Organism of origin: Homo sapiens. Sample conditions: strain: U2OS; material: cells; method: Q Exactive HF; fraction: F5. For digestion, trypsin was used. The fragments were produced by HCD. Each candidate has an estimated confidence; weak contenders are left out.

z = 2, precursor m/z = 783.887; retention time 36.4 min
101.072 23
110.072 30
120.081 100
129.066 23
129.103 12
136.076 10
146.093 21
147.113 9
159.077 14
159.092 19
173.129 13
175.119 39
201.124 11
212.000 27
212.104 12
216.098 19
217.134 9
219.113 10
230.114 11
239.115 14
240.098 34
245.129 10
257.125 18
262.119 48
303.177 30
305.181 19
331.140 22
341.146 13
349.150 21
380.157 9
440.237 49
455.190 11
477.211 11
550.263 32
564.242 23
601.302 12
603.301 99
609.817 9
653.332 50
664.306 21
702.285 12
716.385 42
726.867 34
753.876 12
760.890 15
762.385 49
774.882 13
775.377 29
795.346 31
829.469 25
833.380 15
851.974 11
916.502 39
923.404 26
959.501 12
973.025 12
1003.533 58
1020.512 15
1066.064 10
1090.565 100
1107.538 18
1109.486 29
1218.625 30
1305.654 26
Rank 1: (carb)-AFSQSSSLIYHQR 99%
Monoisotopic mass: 1565.7587 Da | Backbone bonds with an ion: 12 of 12 | From protein: Zinc finger protein 7 (ZNF7, P17097) | Residues: 505-517 | Taxon: Homo sapiens | Neutral mass: 1565.759 Da | Stretches of unproven order: none
Peak annotations: {"y(1)": 175.119, "y(2)": 303.177, "y(3)": 440.237, "y(4)": 603.301, "y(5)": 716.385, "y(6)": 829.469, "y(7)": 916.502, "y(8)": 1003.533, "y(9)": 1090.565, "y(10)": 1218.625, "y(10) 2+": 609.817, "y(11)": 1305.654, "y(11) 2+": 653.332, "y(12) 2+": 726.867, "b(2)": 262.119, "b(3)": 349.150, "b(4)": 477.211, "b(5)": 564.242, "y(10)-NH3 2+": 601.302, "b(3)-H2O": 331.140, "b(8)-H2O": 833.380, "prec-H2O 2+": 774.882, "prec-NH3 2+": 775.377, "int SL-CO": 173.129, "int SL": 201.124, "int SQ": 216.098, "immonium Q": 101.072, "immonium H": 110.072, "immonium F": 120.081, "immonium Y": 136.076}